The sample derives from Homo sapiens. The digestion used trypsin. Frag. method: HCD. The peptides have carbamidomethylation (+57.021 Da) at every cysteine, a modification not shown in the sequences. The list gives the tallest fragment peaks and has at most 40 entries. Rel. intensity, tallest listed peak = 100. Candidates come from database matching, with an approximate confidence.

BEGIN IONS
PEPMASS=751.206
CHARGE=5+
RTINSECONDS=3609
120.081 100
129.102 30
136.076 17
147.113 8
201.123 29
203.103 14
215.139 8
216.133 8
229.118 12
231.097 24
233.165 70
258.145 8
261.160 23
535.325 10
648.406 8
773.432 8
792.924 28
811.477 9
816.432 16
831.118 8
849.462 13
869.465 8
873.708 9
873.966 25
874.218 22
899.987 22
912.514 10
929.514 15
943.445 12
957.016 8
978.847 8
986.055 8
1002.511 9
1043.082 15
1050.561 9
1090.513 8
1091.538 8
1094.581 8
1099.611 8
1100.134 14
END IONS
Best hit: FLTEISKLTNDYELNITNRLFGEKTYLFLQK (confidence 90%)
Modifications: none
Molecular formula: C174H271N41O51
Explained intensity: 63%
Bond coverage: 10 of 30
Organism: Homo sapiens
What each peak is: {"120.081": "imm(F)", "129.102": "y1-H2O+", "136.076": "imm(Y)", "147.113": "y1+", "201.123": "internal IS", "203.103": "internal TE-CO", "215.139": "internal LT", "216.133": "internal SK", "231.097": "internal TE", "233.165": "a2+", "258.145": "y2-NH3+", "261.160": "b2+", "535.325": "y4+", "648.406": "y5+", "811.477": "y6+", "912.514": "y7+", "929.514": "y15++", "986.055": "y16++", "1043.082": "y17++", "1099.611": "y18++"}